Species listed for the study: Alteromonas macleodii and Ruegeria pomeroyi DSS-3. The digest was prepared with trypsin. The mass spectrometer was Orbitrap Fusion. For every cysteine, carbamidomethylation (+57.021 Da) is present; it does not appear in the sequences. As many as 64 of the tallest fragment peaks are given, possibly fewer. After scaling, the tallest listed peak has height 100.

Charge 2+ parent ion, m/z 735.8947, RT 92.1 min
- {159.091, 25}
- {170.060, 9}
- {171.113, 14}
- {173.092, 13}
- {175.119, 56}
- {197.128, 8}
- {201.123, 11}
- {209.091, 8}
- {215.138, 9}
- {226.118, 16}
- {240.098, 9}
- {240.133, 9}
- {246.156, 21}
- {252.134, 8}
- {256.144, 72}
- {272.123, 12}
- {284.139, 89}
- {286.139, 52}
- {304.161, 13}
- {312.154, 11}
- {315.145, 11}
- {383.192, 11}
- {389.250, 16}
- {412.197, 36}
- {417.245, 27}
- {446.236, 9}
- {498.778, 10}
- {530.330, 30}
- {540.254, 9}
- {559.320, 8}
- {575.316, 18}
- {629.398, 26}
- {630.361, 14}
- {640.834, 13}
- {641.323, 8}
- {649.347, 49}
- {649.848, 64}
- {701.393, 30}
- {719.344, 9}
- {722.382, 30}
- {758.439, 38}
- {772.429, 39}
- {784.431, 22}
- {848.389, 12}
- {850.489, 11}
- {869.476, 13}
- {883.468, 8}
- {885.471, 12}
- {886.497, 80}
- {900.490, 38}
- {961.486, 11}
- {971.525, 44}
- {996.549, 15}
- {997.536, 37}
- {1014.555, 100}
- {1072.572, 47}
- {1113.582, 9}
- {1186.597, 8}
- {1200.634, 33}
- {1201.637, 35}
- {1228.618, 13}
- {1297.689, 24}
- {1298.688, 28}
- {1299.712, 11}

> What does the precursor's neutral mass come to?
1469.775 Da, the result of (m/z minus 1.00728) times 2.

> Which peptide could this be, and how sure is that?
  VADLTAQAAALAEAR, probability 90%

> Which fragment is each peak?
b2 171.113
y1 175.119
y2 246.156
internal AEA 272.123
b3 286.139
y4 446.236
y5 559.320
y6 630.361
y7 701.393
y8 772.429
y9-NH3 883.468
y9 900.490
y10 971.525
y11 1072.572
Probably mixed in: ATPWQQEVILER/2 at m/z 735.39, with b2 173.092, y2 304.161, y3 417.245, y4 530.330, y5 629.398, y6 758.439, y7 886.497, y8 1014.555, y9 1200.634, y10 1297.689